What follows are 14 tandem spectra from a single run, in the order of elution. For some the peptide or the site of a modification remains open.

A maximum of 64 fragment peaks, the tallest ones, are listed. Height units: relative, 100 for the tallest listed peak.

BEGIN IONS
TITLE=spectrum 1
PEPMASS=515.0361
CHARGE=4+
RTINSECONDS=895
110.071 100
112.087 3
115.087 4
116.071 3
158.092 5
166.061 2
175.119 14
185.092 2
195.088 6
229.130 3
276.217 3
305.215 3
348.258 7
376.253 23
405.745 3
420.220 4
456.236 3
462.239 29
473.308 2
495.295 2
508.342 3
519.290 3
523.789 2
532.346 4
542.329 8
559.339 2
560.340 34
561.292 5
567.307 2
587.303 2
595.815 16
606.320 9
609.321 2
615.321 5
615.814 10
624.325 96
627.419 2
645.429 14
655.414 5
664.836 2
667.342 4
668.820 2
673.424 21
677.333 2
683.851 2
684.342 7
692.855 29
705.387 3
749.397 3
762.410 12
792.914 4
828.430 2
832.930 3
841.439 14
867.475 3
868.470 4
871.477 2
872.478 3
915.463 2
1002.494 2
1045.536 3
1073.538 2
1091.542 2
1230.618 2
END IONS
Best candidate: [+304.2071]-APSIHGGSGGR[+14.0157]GVSVSSAR, strong, 85%; or another sequence or form, very weak, 15%
Mods: a TMTpro tag on the N-terminus and methylation on R11
Formula: C79[13C]7H146N28[15N]2O28
From protein: Keratin, type I cytoskeletal 19 (KRT19, P08727)
Location: 33-51
Precursor neutral mass: 2056.115 Da
Residues whose order the peaks leave open: G9-R11, S16-A18
Fragment matches:
H immonium	110.071
R-NH3 immonium	112.087
y1-NH3+	158.092
y1+	175.119
internal PS	185.092
internal HG	195.088
y2-NH3+	229.130
intact tag	305.215
a1+	348.258
b1+	376.253
b5++	405.745
y4+	420.220
y15+++	462.239
b2+	473.308
y5+	519.290
y11++	523.789
a3+	532.346
b3-H2O+	542.329
b3+	560.340
y18+++	561.292
y12++	567.307
y13-NH3++	587.303
y13++	595.815
y6+	606.320
y14-H2O++	615.321
y14-NH3++	615.814
y14++	624.325
a4+	645.429
b4-H2O+	655.414
b4+	673.424
y15-H2O++	683.851
y15-NH3++	684.342
y15++	692.855
y7+	705.387
y16++	749.397
y8+	762.410
y17++	792.914
y18-NH3++	832.930
y18++	841.439
y14-NH3+	1230.618

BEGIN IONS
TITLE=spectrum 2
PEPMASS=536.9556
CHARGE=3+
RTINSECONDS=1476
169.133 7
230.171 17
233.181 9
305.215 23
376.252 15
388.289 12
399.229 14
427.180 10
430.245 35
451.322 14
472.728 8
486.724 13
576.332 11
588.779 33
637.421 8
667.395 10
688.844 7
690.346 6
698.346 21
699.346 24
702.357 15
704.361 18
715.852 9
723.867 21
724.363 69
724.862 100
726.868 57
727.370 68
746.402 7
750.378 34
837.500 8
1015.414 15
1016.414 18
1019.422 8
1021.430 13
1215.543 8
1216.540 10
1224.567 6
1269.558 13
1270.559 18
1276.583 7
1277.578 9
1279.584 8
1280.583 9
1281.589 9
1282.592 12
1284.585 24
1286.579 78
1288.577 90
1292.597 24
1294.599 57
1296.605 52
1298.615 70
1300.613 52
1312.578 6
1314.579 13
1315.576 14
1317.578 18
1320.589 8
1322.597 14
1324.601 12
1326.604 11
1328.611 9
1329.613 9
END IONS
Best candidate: unidentified
Precursor neutral mass: 1607.845 Da

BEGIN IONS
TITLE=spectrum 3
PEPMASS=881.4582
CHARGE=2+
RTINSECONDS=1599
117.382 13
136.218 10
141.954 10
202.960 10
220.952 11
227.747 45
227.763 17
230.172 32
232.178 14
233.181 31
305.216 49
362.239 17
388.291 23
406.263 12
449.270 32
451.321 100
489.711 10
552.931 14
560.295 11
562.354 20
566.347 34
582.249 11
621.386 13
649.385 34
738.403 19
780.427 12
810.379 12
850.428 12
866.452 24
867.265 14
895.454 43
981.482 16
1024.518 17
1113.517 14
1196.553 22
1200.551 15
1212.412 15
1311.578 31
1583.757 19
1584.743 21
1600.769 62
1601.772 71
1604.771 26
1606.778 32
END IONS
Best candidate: [+304.2071]-GSLSMDQGDDK[+304.2071] isolated at M+1, very strong, 98%
Mods: a TMTpro tag on the N-terminus and a TMTpro tag on K11
Formula: C60[13C]14H123N15[15N]4O27S
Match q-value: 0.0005
From protein: Signal-induced proliferation-associated 1-like protein 1 (SIPA1L1, O43166)
Location: 396-406
Precursor neutral mass: 1760.902 Da (M+1 peak)
Residues whose order the peaks leave open: G8-D9
Fragment matches:
intact tag	305.216
b1+	362.239
b2+	449.270
y1+	451.321
b3+	562.354
y2+	566.347
b4+	649.385
y4+	738.403
b5+	780.427
y5+	866.452
b6+	895.454
y6+	981.482

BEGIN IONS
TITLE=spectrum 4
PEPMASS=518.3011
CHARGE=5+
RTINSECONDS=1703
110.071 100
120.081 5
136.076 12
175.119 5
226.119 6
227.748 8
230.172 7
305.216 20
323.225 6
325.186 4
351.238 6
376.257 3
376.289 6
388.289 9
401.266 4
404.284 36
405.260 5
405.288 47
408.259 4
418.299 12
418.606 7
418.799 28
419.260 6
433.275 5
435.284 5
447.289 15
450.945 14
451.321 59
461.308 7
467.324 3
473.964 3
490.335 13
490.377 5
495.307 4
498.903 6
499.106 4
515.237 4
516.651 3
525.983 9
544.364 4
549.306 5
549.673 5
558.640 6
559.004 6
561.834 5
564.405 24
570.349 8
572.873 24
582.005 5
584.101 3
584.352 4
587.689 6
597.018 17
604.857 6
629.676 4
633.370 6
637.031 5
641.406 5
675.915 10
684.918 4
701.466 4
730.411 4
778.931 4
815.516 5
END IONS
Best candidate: [+304.2071]-VK[+304.2071]PPGGHS[+79.9663]PQVNHLK[+304.2071], very strong, 98%
Mods: a TMTpro tag on the N-terminus, a TMTpro tag on K2, phosphorylation on S8 and a TMTpro tag on K15
Formula: C95[13C]21H191N26[15N]6O31P
From protein: Zinc finger protein 592 (ZNF592, Q92610)
Location: 1082-1096
Precursor neutral mass: 2586.469 Da
Residues whose order the peaks leave open: P4-G5, P9-Q10
Fragment matches:
H immonium	110.071
internal PQ	226.119
intact tag	305.216
internal PQV	325.186
y3++	351.238
a1+	376.289
b1+	404.284
y4++	408.259
b2++	418.799
y1+	451.321
b3++	467.324
b5++	544.364
b10+++	558.640
y7-NH3++	561.834
y2+	564.405
y7++	570.349
b6++	572.873
y8-H3PO4++	604.857
b12+++	629.676
b7++	641.406
b8-H3PO4++	675.915
y3+	701.466
y11-H3PO4++	730.411
y12-H3PO4++	778.931
y4+	815.516

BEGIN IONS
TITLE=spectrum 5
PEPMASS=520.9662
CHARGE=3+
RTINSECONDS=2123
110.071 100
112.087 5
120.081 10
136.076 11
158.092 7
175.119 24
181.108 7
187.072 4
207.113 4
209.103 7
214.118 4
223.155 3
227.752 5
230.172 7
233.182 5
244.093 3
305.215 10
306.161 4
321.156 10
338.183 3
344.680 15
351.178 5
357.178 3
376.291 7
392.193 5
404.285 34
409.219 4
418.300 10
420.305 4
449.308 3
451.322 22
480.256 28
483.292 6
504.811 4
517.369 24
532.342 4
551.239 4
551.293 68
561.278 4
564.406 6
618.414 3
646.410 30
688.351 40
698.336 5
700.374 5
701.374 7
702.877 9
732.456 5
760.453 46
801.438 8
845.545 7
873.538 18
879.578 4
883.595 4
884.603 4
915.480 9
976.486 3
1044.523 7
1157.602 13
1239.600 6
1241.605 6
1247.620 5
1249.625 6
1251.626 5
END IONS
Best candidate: [+304.2071]-VIENLHAAAYR, very strong, 99%
Mods: a TMTpro tag on the N-terminus
Formula: C64[13C]7H114N18[15N]2O19
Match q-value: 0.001
From protein: Cytochrome b-c1 complex subunit 2, mitochondrial (UQCRC2, P22695)
Location: 173-183
Precursor neutral mass: 1559.877 Da
Residues whose order the peaks leave open: none
Fragment matches:
H immonium	110.071
R-NH3 immonium	112.087
Y immonium	136.076
y1-NH3+	158.092
y1+	175.119
internal HA-CO	181.108
internal HA	209.103
internal AAA	214.118
internal EN	244.093
intact tag	305.215
y2-NH3+	321.156
y2+	338.183
y6++	344.680
internal HAAA	351.178
internal IEN	357.178
a1+	376.291
y3-NH3+	392.193
b1+	404.285
y3+	409.219
y4+	480.256
b2+	517.369
y5+	551.293
a3+	618.414
b3+	646.410
y6+	688.351
a4+	732.456
b4+	760.453
y7+	801.438
a5+	845.545
b5+	873.538
y8+	915.480
y9+	1044.523
y10+	1157.602

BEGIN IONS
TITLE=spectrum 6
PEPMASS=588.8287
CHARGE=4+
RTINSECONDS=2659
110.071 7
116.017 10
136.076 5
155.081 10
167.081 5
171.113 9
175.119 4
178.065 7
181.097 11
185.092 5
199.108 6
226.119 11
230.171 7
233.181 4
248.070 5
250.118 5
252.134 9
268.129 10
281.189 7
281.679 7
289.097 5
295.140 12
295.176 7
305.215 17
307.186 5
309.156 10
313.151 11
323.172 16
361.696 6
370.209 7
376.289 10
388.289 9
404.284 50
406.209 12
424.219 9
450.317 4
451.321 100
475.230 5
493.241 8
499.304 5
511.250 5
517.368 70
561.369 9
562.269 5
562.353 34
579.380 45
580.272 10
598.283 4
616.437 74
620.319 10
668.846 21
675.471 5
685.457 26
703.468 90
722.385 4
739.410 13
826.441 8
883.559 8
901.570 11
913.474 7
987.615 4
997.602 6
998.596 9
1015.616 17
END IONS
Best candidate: [+304.2071]-VLVSPTNPPGATSSC[+57.0215]QK[+304.2071] isolated at M+1, very strong, 99%
Mods: a TMTpro tag on the N-terminus, carbamidomethylation on C15 and a TMTpro tag on K17
Formula: C89[13C]14H173N23[15N]4O32S
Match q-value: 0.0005
From protein: General vesicular transport factor p115 (USO1, O60763)
Location: 289-305
Precursor neutral mass: 2351.286 Da (M+1 peak)
Residues whose order the peaks leave open: P5-T6, P9-T12
Fragment matches:
internal PG	155.081
internal SP-H2O	167.081
internal PT-CO	171.113
internal PT-H2O	181.097
internal SP	185.092
internal PT	199.108
internal PGA	226.119
internal SC[+57.0215]	248.070
internal PPG	252.134
y2-NH3++	281.679
internal C[+57.0215]Q	289.097
internal PTN-H2O	295.140
intact tag	305.215
internal NPP	309.156
internal PTN	313.151
internal PPGA	323.172
y3-NH3++	361.696
y3++	370.209
a1+	376.289
b1+	404.284
internal PPGAT	424.219
y1+	451.321
internal PPGATS	511.250
b2+	517.368
y2-H2O+	561.369
y2-NH3+	562.353
y2+	579.380
b3+	616.437
y9++	620.319
y10++	668.846
a4+	675.471
b4-H2O+	685.457
b4+	703.468
y3-NH3+	722.385
y3+	739.410
y4+	826.441
b6-H2O+	883.559
b6+	901.570
y5+	913.474
a7+	987.615
b7-H2O+	997.602
b7+	1015.616

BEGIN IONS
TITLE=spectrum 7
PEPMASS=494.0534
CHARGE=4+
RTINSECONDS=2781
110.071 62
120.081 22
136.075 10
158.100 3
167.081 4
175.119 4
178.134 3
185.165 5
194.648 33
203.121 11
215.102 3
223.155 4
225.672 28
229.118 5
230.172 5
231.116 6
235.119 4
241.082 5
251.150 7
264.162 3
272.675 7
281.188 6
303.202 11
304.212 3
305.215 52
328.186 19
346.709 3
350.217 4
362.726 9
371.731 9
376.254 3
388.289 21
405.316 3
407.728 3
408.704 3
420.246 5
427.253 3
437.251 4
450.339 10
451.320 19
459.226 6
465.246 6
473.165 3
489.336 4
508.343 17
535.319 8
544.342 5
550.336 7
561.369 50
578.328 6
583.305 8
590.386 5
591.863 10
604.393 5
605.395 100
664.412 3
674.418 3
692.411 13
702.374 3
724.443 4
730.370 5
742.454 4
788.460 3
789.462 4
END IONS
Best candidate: K[+304.2071]QMVIDVLHPGK[+304.2071], strong, 95%
Mods: a TMTpro tag on K1 and a TMTpro tag on K12
Formula: C77[13C]14H155N19[15N]4O22S
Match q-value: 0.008
From protein: Small ribosomal subunit protein eS24 (RPS24, P62847)
Location: 21-32
Precursor neutral mass: 1972.184 Da
Residues whose order the peaks leave open: K1-Q2, D6-L8
Fragment matches:
H immonium	110.071
internal MV-CO	203.121
internal DV	215.102
internal LH-CO	223.155
internal ID	229.118
internal MV	231.116
internal HP	235.119
internal LH	251.150
b2-NH3++	272.675
b2++	281.188
y3++	303.202
intact tag	305.215
internal VID	328.186
b3++	346.709
internal VLH	350.217
y4++	371.731
a1+	405.316
internal VIDV	427.253
y1+	451.320
internal MVID	459.226
internal DVLH	465.246
y2+	508.343
y7++	535.319
b2-NH3+	544.342
b2+	561.369
y8++	591.863
y3+	605.395
a3+	664.412
b3+	692.411
y4-H2O+	724.443
y4+	742.454

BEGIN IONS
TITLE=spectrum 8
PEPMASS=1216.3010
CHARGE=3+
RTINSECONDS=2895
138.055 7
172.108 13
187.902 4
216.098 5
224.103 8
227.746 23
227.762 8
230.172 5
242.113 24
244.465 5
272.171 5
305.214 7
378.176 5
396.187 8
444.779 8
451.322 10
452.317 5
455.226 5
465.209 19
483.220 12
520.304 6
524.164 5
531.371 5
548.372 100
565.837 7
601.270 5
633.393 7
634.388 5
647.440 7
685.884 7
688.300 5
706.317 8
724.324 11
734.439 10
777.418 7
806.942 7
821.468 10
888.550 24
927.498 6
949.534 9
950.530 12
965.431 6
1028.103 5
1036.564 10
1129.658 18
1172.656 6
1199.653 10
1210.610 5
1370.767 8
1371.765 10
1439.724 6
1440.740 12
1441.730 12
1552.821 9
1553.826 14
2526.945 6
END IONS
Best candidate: [+304.2071]-TNLTSQSSTTNLPGSPGSPGSPGSPGSPGSVPK[+304.2071] isolated at M+1, moderate, 70%; or [+304.2071]-TNLTSQSSTTN[+0.9840]LPGSPGSPGSPGSPGSPGSVPK[+304.2071], very weak, 15%
From protein: Serine/threonine-protein phosphatase 4 regulatory subunit 3A (PPP4R3A, Q6IN85)
Location: 754-786
Precursor neutral mass: 3645.881 Da (M+1 peak)
Fragment matches, taking the likeliest candidate:
internal SQ	216.098
internal PGS-H2O	224.103
internal PGS	242.113
intact tag	305.214
internal PGSPG	396.187
y6++	444.779
y1+	451.322
internal PGSPGS	483.220
b2+	520.304
y2+	548.372
b3+	633.393
y3+	647.440
y12++	685.884
b4+	734.439
b5+	821.468
y6+	888.550
b6+	949.534
b6+ isotope	950.530
b7+	1036.564
y9+	1129.658
y10-NH3+	1199.653
y12+	1370.767
y12+ isotope	1371.765
b11+	1439.724
b11+ isotope	1440.740
b11+ 2nd isotope	1441.730
b12+	1552.821
b12+ isotope	1553.826

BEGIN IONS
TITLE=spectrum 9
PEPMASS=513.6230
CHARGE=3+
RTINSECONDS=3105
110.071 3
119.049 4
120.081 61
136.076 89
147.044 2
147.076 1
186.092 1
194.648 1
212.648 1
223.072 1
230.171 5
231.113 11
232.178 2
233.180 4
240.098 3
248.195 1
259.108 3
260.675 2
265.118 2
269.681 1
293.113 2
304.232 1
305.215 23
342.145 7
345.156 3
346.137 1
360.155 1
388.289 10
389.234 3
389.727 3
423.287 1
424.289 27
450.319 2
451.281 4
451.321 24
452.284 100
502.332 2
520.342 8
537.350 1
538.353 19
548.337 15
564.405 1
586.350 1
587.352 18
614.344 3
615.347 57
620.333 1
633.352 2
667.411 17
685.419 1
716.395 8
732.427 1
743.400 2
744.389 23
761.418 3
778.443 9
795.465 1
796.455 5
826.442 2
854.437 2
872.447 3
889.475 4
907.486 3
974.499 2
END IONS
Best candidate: unassigned
Precursor neutral mass: 1537.847 Da

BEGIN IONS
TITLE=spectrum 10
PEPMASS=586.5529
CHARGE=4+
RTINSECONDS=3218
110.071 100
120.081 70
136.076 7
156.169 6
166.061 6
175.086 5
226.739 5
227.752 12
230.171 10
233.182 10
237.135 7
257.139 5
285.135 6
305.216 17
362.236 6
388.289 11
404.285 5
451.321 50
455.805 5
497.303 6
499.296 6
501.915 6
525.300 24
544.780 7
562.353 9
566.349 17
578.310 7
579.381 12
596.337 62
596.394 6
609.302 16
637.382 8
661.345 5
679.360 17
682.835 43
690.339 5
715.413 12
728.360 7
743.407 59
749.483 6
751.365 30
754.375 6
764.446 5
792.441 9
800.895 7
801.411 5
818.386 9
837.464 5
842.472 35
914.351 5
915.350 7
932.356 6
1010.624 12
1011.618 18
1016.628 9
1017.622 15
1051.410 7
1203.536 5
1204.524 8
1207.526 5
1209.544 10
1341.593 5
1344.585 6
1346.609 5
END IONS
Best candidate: [+304.2071]-GYAFVHFETQEAADK[+304.2071] with a sodium ion in place of a proton (+21.982 Da) (unlocalised), strong, 90%
From protein: Polyadenylate-binding protein 4 (PABPC4, Q13310)
Location: 139-153
Precursor neutral mass: 2342.182 Da
Fragment matches:
H immonium	110.071
F immonium	120.081
Y immonium	136.076
internal VH	237.135
internal HF-CO	257.139
internal HF	285.135
intact tag	305.216
b1+	362.236
y1+	451.321
a2+	497.303
b2+	525.300
y7++	544.780
y2+	566.349
b3+	596.337
y8++	609.302
y3+	637.382
y9++	682.835
a4+	715.413
b4+	743.407
y10++	751.365
y11++	800.895
b11++	818.386
b5+	842.472

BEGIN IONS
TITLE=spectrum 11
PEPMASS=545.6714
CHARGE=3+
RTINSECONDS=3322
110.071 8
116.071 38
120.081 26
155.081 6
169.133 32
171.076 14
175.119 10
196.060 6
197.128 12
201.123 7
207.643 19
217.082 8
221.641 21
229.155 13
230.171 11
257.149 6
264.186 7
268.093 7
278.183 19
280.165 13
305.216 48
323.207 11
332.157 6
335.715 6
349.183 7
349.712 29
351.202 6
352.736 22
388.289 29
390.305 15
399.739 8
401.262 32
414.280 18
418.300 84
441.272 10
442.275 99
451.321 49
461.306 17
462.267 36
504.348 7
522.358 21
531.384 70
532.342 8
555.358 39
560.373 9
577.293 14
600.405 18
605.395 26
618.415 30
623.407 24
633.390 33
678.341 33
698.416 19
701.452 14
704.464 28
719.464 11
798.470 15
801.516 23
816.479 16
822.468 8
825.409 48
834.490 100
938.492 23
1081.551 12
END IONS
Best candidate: [+304.2071]-LLSTDPVT[-18.0106]AK[+304.2071], moderate, 80%; or another sequence or form, very weak, 20%
Precursor neutral mass: 1633.992 Da
Fragment matches:
internal PVT[-18.0106]	280.165
intact tag	305.216
internal PVT[-18.0106]A	351.202
y4++	352.736
a1+	390.305
y5++	401.262
b1+	418.300
y1+	451.321
y2-H2O+	504.348
y2+	522.358
b2+	531.384
b3-H2O+	600.405
y3+	605.395
b3+	618.415
b4-H2O+	701.452
y4+	704.464
b4+	719.464
y5+	801.516
b5-H2O+	816.479
b5+	834.490

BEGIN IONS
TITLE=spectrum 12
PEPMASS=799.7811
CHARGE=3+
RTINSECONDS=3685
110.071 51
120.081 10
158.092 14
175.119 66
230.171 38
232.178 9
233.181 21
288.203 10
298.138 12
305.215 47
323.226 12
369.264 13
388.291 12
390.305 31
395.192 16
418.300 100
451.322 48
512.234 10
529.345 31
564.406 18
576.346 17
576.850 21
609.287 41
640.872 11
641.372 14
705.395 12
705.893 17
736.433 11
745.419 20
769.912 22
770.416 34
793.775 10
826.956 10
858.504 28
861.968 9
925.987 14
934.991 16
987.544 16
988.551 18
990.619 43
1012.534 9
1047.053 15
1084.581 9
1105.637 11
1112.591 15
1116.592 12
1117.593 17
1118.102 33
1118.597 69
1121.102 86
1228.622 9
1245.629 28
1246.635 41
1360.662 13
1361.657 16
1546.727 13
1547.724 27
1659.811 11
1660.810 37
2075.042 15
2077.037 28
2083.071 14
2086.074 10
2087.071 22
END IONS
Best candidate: [+304.2071]-K[+304.2071]LGEDEEELSELQLR isolated at M+1, very strong, 99%
Mods: a TMTpro tag on the N-terminus and a TMTpro tag on K1
Formula: C91[13C]14H176N22[15N]4O36
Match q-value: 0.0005
From protein: Zinc finger C3H1 domain-containing protein (ZFC3H1, O60293)
Location: 361-375
Precursor neutral mass: 2396.321 Da (M+1 peak)
Residues whose order the peaks leave open: G3-E4, S10-E11, L12-Q13
Fragment matches:
y1-NH3+	158.092
y1+	175.119
y2+	288.203
intact tag	305.215
b1++	369.264
y4+	529.345
b5++	576.346
b5++ isotope	576.850
b6++	640.872
b6++ isotope	641.372
b7++	705.395
b7++ isotope	705.893
y6+	745.419
b8++	769.912
b8++ isotope	770.416
precursor-NH3+++	793.775
y7+	858.504
b11-NH3++	925.987
y8+	987.544
y8+ isotope	988.551
y9+	1116.592
y9+ isotope	1117.593
y10+	1245.629
y10+ isotope	1246.635
y11+	1360.662
y11+ isotope	1361.657
y13+	1546.727
y13+ isotope	1547.724
y14+	1659.811
y14+ isotope	1660.810

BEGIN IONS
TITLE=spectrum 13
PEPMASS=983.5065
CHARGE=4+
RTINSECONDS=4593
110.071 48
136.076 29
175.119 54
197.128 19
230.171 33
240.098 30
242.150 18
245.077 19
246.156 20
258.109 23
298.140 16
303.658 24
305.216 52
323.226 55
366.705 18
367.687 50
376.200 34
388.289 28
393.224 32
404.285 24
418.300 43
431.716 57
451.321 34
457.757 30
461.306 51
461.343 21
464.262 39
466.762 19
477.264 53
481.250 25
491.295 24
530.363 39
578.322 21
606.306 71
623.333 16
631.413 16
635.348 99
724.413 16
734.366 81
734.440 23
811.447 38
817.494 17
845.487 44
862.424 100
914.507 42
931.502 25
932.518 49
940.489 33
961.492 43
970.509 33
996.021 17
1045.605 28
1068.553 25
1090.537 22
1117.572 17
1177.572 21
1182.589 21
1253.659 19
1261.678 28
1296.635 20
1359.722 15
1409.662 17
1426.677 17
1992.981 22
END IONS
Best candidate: [+304.2071]-GDEQQVESMTPK[+304.2071]PVLQEENNQESFIAFAR isolated at M+1, moderate, 75%; or [+304.2071]-GDEQQVESMTPK[+304.2071]PVLQ[+0.9840]EENNQESFIAFAR, very weak, 20%
From protein: Elongation factor-like GTPase 1 (EFL1, Q7Z2Z2)
Location: 482-510
Precursor neutral mass: 3929.997 Da (M+1 peak)
Fragment matches, taking the likeliest candidate:
y1+	175.119
y2+	246.156
intact tag	305.216
y3-NH3+	376.200
y3+	393.224
y4+	464.262
b2+	477.264
b3+	606.306
internal TPK[+304.2071]	631.413
y6+	724.413
b4+	734.366
y7+	811.447
b5+	862.424
y8+	940.489
b6+	961.492
y9+	1068.553
b7+	1090.537
b8+	1177.572
y10+	1182.589
y11+	1296.635
b10+	1409.662

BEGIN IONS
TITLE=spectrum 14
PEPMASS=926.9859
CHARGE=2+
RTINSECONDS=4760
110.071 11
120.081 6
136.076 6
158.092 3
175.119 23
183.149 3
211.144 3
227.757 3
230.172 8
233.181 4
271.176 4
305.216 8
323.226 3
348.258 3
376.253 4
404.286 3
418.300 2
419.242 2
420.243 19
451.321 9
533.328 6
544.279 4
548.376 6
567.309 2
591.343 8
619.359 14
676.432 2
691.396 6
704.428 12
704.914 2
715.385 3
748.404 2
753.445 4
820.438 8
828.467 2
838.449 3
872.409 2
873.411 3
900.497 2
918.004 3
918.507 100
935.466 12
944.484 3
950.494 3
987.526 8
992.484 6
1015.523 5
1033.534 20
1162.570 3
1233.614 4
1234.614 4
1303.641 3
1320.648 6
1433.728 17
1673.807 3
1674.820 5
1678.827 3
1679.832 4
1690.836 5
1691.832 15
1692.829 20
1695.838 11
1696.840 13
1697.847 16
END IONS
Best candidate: [+304.2071]-DLSAEN[+0.9840]GLESLMLR, very strong, 99%
Mods: a TMTpro tag on the N-terminus and deamidation on N6
Formula: C72[13C]7H134N18[15N]2O28S
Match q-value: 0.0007
From protein: Carboxypeptidase D (CPD, O75976)
Location: 908-921
Precursor neutral mass: 1851.957 Da
Residues whose order the peaks leave open: S10-L11, M12-L13
Fragment matches:
y1-NH3+	158.092
y1+	175.119
y2-NH3+	271.176
intact tag	305.216
y3+	419.242
b1+	420.243
b2+	533.328
y5+	619.359
b4+	691.396
y6+	748.404
b5+	820.438
y8-H2O+	900.497
y8+	918.507
b6+	935.466
b7+	992.484
y9-H2O+	1015.523
y9+	1033.534
y10+	1162.570
y11+	1233.614
b9+	1234.614
b10-H2O+	1303.641
y12+	1320.648
y13+	1433.728

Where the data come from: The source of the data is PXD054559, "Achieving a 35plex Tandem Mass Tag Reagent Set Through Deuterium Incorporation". Taxonomy: Homo sapiens. Sample conditions: material: cells. The peptides come from proteins digested with trypsin. Fragmentation | HCD.